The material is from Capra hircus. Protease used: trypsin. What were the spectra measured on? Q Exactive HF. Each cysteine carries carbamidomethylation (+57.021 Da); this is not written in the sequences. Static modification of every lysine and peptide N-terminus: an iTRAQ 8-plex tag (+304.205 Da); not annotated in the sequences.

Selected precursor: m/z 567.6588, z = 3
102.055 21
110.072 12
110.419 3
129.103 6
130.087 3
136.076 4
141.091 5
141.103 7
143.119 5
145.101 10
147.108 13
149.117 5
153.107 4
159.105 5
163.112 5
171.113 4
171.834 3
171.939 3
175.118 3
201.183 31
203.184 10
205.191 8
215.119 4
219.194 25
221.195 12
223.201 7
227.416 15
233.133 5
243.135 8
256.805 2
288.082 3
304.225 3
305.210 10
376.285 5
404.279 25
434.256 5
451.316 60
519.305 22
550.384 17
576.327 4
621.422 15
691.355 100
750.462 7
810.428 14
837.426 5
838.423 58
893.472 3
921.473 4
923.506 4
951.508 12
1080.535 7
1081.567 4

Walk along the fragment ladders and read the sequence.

The precursor is at m/z 567.6588, its charge is 3+, and its neutral mass is 1699.955 Da.

y series | from C-terminus | start H2O + H+ (19.018):
y1 451.316: +432.298 = K(+304.21)
y2 550.384: +99.068 = V
y3 621.422: +71.038 = A
y4 750.462: +129.040 = E
Taking the last y ion from MH+ leaves 950.50 = unidentified residues

The b-ion series, read from the N-terminus, with a start of 1.007 (one proton):
b1 404.279: +403.272 = V with the terminal +304.21
b2 519.305: +115.026 = D
b3 576.327: +57.022 = G
b4 691.355: +115.028 = D
b5 838.423: +147.068 = F
b6 951.508: +113.085 = L/I
b7 1080.535: +129.027 = E
Difference between MH+ less water and the last b ion: 602.42 = unidentified residues

Match: VDGDFLEAVK, calculated mass 1699.961 Da. Note that the steps do not separate L from I.

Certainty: 99%
What each peak is:
b4	691.36
y1	451.32
b5	838.42
b1	404.28
b2	519.31
imm. E	102.06
y2	550.38
y3	621.42
a5	810.43
b6	951.51
cleaved tag	305.21
LE internal	243.14
y4	750.46
b7	1080.54
AV-CO internal	143.12
a1	376.29
AV internal	171.11
a6	923.51
b3	576.33
DGD internal	288.08